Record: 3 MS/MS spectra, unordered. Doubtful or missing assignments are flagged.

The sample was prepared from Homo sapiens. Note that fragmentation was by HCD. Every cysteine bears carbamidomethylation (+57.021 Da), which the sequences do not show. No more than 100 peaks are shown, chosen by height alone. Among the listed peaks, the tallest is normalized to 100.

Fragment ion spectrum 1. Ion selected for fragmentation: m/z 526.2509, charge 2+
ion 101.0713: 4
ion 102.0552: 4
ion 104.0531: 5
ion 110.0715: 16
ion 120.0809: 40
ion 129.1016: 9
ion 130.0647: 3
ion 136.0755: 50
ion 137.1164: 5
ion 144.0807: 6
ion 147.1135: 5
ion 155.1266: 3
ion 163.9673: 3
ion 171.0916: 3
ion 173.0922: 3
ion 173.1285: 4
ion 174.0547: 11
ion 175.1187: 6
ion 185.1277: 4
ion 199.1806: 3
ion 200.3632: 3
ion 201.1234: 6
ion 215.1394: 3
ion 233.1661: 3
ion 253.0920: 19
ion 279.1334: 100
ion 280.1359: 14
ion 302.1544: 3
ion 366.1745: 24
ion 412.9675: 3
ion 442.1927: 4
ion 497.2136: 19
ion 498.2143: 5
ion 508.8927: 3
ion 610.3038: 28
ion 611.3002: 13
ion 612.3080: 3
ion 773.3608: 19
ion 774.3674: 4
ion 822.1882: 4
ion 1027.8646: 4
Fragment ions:
104.05 immonium M
110.07 immonium H
136.08 immonium Y
ID: YDYLMLHP, possible, 60%

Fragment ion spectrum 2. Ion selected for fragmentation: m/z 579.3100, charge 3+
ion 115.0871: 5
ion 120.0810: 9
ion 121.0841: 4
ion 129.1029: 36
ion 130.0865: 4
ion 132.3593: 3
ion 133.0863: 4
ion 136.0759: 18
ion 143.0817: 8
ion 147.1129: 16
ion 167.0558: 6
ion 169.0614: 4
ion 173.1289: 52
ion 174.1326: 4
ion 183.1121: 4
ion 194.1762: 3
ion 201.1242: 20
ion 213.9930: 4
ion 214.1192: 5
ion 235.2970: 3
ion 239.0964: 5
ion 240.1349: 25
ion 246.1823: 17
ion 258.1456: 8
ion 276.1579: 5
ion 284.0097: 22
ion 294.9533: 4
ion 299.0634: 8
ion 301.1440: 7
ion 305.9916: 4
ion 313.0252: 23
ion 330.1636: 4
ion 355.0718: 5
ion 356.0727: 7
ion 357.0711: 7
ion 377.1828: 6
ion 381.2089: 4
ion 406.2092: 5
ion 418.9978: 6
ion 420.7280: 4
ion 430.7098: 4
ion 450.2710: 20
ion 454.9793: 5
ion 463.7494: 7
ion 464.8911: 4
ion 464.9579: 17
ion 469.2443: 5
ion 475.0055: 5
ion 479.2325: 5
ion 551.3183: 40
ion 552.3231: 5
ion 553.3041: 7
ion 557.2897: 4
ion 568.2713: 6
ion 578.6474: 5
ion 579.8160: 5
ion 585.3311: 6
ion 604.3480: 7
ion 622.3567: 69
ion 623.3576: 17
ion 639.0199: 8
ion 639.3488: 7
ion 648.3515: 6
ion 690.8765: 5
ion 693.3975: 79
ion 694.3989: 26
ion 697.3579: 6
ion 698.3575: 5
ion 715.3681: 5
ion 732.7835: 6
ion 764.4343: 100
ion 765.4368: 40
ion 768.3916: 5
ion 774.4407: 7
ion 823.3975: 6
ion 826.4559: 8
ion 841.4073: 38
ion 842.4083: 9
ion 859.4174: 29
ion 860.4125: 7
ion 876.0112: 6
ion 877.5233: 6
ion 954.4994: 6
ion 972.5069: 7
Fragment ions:
147.11 y1
246.18 y2
450.27 y4
551.32 y5
276.16 y5 2+
622.36 y6
693.40 y7
764.43 y8
877.52 y9
258.15 b2
715.37 b7
859.42 b9
972.51 b10
129.10 y1-H2O
130.09 y1-NH3
604.35 y6-H2O
240.13 b2-H2O
697.36 b7-H2O
841.41 b9-H2O
954.50 b10-H2O
115.09 int. AA-CO
143.08 int. AA
173.13 int. TV-CO
183.11 int. TV-H2O
201.12 int. TV
214.12 int. AAA
377.18 int. ATGF
120.08 immonium F
174.13 int. TV-CO 13C
552.32 y5 13C
623.36 y6 13C
694.40 y7 13C
698.36 b7-H2O 13C
765.44 y8 13C
842.41 b9-H2O 13C
ID: Q[Deamidated]KTVEGAGSIAAATGFVK, probable, 90%
Monoisotopic mass: 1734.9152 Da
Precursor mass error: -4.1 ppm

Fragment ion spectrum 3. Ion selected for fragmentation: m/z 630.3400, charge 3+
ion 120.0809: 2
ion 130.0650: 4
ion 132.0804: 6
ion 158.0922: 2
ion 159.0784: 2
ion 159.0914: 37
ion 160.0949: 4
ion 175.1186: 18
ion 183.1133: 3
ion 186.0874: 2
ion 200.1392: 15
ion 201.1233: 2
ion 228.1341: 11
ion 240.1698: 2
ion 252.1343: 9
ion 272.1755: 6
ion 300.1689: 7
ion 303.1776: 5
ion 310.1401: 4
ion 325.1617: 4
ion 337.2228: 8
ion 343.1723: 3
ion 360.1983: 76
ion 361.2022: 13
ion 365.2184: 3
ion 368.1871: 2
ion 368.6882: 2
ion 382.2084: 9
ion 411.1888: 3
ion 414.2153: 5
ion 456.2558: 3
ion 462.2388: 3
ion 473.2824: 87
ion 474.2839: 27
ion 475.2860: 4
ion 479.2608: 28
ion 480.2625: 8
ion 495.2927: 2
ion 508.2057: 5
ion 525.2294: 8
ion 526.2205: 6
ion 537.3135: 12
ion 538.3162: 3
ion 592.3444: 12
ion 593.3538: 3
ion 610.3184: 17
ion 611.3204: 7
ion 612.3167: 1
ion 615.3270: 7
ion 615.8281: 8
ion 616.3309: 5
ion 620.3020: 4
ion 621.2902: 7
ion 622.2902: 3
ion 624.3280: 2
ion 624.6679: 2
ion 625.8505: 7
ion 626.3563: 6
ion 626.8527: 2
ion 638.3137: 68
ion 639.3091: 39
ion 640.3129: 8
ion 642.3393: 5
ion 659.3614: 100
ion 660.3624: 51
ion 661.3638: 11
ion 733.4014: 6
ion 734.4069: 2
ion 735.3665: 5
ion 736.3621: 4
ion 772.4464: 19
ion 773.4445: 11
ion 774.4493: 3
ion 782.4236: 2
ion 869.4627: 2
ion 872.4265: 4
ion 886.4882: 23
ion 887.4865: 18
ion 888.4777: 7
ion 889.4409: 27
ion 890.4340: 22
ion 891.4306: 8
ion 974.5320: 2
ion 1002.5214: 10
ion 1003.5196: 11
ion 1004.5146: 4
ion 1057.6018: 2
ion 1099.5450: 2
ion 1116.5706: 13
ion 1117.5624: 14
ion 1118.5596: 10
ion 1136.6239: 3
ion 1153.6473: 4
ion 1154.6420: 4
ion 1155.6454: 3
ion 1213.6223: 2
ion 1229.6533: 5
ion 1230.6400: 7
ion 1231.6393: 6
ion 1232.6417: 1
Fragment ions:
175.12 y1
303.18 y2
360.20 y3
473.28 y4
659.36 y5
772.45 y6
886.49 y7
1153.65 y10
625.85 y11 2+
310.14 b3
411.19 b4
525.23 b5
638.31 b6
735.37 b7
889.44 b9
1002.52 b10
1116.57 b11
1229.65 b12
158.09 y1-NH3
343.17 y3-NH3
456.26 y4-NH3
642.34 y5-NH3
869.46 y7-NH3
1136.62 y10-NH3
508.21 b5-NH3
620.30 b6-H2O
621.29 b6-NH3
1099.55 b11-NH3
610.32 a6
974.53 a10
624.33 p-NH3 3+
186.09 int. GQ
200.14 int. NL-CO
228.13 int. NL
252.13 int. PPG
272.18 int. LW-CO
300.17 int. LW
365.22 int. LPPG
382.21 int. PGIN
414.22 int. NLW
479.26 int. PPGIN
495.29 int. PGINL
592.34 int. PPGINL
159.09 immonium W
160.09 immonium W 13C
361.20 y3 13C
474.28 y4 13C
475.29 y4 13C2
480.26 int. PPGIN 13C
611.32 a6 13C
622.29 b6-NH3 13C
624.67 p-NH3 3+ 13C
626.36 y11 2+ 13C
626.85 y11 2+ 13C2
660.36 y5 13C
661.36 y5 13C2
773.44 y6 13C
774.45 y6 13C2
887.49 y7 13C
1003.52 b10 13C
1004.51 b10 13C2
1154.64 y10 13C
1155.65 y10 13C2
ID: PPDTNLPPGINLWLGQR as its M+1 isotope, probable, 90%
Monoisotopic mass: 1887.0003 Da